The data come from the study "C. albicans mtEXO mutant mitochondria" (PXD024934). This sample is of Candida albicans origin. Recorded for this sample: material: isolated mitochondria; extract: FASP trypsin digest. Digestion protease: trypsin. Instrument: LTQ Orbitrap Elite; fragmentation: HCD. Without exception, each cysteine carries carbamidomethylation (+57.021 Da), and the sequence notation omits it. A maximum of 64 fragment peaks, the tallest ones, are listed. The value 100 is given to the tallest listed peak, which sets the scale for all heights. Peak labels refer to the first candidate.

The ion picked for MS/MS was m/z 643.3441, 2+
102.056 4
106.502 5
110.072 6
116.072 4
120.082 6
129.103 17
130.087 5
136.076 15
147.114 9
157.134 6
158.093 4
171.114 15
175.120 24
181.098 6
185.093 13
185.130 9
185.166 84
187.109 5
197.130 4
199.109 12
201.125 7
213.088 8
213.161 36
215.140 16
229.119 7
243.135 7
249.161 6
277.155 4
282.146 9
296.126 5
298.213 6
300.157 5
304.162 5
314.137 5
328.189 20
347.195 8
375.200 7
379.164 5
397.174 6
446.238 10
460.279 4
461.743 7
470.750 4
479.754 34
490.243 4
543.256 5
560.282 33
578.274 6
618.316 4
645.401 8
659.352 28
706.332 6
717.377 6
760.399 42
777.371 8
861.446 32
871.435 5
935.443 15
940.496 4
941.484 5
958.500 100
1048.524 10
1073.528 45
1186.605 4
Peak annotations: 958.500: y_9 | 185.166: a_2 | 1073.528: y_10 | 760.399: y_7 | 213.161: b_2 | 479.754: y_9^2 | 560.282: y_5 | 861.446: y_8 | 659.352: y_6 | 175.120: y_1 | 328.189: b_3 | 171.114: PT-CO internal | 185.093: DP-CO internal | 199.109: PT internal | 446.238: y_4 | 282.146: PTT-H2O internal | 213.088: DP internal | 229.119: LD internal | 201.125: TV internal | 375.200: y_3 | 181.098: PT-H2O internal | 296.126: DPT-H2O internal | 543.256: y_5-NH3 | 304.162: y_2 | 314.137: DPT internal | 300.157: PTT internal | 102.056: immonium E | 158.093: y_1-NH3 | 940.496: y_9-H2O | 470.750: y_9-H2O^2 | 1186.605: y_11
Candidate: VLDPTTVNAAER
Assignment confidence: 0.99
PTMs: none
Formula: C54H92N16O20
Matched intensity: 72%
Backbone bonds with an ion: 11 of 11
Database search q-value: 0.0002
Protein: Coatomer subunit gamma (SEC21, A0A1D8PDE3)
Location: 129-140
Species: Candida albicans